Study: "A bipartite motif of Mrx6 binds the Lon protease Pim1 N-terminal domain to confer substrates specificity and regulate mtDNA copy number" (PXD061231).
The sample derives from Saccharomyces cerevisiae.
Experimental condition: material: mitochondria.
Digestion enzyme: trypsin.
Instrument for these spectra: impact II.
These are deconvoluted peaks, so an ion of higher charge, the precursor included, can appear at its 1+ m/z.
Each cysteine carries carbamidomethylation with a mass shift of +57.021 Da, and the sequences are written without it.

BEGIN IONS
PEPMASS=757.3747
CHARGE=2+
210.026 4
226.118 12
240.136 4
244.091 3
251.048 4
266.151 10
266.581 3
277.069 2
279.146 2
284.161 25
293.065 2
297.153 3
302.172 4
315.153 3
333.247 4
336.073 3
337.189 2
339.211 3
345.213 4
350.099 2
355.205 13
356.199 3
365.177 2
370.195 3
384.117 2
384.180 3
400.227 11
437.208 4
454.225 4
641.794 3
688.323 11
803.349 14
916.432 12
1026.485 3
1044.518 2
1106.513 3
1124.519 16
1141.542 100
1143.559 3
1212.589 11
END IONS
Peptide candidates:
1. ISTAPQLDQCPQR - firm, 99%
Mods: only the fixed ones; Calculated mass: 1512.7355 Da; Error: -0.4 ppm; Explained intensity: 73%; Protein: Small ribosomal subunit protein uS12m (MRPS12, P53732); Residues: 46-58; Species: Saccharomyces cerevisiae; Residues whose order the peaks leave open: I1-T3, P5-Q6, Q9-C10, P11-R13
Annotation:
- 226.118: internal PQ
- 244.091: internal DQ
- 284.161: b3-H2O
- 302.172: b3
- 355.205: b4-H2O
- 400.227: y3
- 688.323: y5
- 803.349: y6
- 916.432: y7
- 1026.485: y8-H2O
- 1124.519: y9-NH3
- 1141.542: y9
- 1212.589: y10